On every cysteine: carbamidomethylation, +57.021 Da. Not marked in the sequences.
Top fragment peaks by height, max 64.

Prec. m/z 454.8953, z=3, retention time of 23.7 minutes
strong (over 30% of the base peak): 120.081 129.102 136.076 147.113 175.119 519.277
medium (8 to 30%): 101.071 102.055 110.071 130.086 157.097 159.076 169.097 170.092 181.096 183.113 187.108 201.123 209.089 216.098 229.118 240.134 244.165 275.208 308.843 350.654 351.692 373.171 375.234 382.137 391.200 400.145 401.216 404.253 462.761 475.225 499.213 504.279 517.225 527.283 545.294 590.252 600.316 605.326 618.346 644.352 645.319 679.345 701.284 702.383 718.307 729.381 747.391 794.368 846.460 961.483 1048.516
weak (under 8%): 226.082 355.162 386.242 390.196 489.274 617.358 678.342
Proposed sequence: VGGTSDVEVN[+0.9840]EKK
How sure: 99%
Alternatives: none close
Mods: deamidation on N10 | Elemental formula: C56H95N15O24 | Theoretical neutral mass: 1361.6674 Da | Error: -2.5 ppm | Backbone bonds with an ion: 10 of 12 | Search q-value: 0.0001 | Protein match: 60 kDa heat shock protein, mitochondrial (HSPD1, P10809) | Protein positions: 406-418 | Order not fixed by the main ion series: V1-G2, G3-T4
Assignments: 102.055 is immonium E; 129.102 is a2; 130.086 is y1-NH3; 147.113 is y1; 157.097 is b2; 216.098 is internal-GGT; 275.208 is y2; 355.162 is internal-N[+0.9840]EK-H2O; 373.171 is internal-N[+0.9840]EK; 386.242 is y3-H2O; 404.253 is y3; 499.213 is b6-H2O; 517.225 is b6; 519.277 is y4; 618.346 is y5; 729.381 is y6-H2O; 747.391 is y6; 846.460 is y7; 961.483 is y8; 1048.516 is y9

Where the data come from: In terms of species, the sample is from Homo sapiens. Enzyme: trypsin. Run on Q Exactive Plus, fragmented with HCD.